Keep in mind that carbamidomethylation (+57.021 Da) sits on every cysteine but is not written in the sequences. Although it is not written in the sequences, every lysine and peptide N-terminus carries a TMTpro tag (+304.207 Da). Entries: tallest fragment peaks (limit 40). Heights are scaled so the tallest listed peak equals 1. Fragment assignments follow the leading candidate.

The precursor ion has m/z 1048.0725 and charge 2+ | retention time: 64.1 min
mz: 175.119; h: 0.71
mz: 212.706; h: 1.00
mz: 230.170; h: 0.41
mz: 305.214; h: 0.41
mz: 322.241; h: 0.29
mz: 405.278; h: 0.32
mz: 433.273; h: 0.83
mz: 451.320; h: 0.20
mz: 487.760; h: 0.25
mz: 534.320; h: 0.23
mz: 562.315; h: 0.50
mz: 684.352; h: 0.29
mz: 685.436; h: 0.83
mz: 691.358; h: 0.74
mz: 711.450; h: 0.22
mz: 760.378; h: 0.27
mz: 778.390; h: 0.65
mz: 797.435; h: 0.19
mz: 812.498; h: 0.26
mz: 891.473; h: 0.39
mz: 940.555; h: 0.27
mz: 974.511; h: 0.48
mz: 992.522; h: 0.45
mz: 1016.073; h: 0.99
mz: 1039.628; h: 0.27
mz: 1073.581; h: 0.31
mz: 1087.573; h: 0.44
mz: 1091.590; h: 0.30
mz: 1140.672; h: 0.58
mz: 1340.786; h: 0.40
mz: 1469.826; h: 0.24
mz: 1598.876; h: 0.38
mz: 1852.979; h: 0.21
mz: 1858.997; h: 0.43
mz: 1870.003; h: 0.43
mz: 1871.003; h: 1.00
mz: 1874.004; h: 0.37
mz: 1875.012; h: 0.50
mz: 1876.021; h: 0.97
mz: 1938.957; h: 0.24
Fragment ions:
y1+ 175.12
tag ion 305.21
a1+ 405.28
b1+ 433.27
a2+ 534.32
b2+ 562.32
b3+ 691.36
y6-CH4SO+ 711.45
b4-H2O+ 760.38
b4+ 778.39
y7-CH4SO+ 812.50
b5+ 891.47
y8-CH4SO+ 940.56
b6-H2O+ 974.51
b6+ 992.52
parent-CH4SO++ 1016.07
y9-CH4SO+ 1039.63
b7-H2O+ 1073.58
b7+ 1091.59
y10-CH4SO+ 1140.67
y12-CH4SO+ 1340.79
y13-CH4SO+ 1469.83
y14-CH4SO+ 1598.88
Proposed sequence: QEESITVQTM[+15.9949]INILR
Confidence in the match: 0.99
Modifications: oxidation on M10
Precursor mass error: -0.5 ppm
Share of listed intensity explained: 56%
Organism: Rattus norvegicus
Neutral mass: 2094.130 Da
Residues the ladder does not order: Q8-L14

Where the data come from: This sample is of Rattus norvegicus origin. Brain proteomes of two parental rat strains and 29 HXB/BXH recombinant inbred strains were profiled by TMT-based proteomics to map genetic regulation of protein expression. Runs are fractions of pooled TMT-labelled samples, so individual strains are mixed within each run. The sample: material: whole brain. Proteins were proteolysed with trypsin. Peptides were fragmented with HCD and the spectra were recorded on Orbitrap Fusion.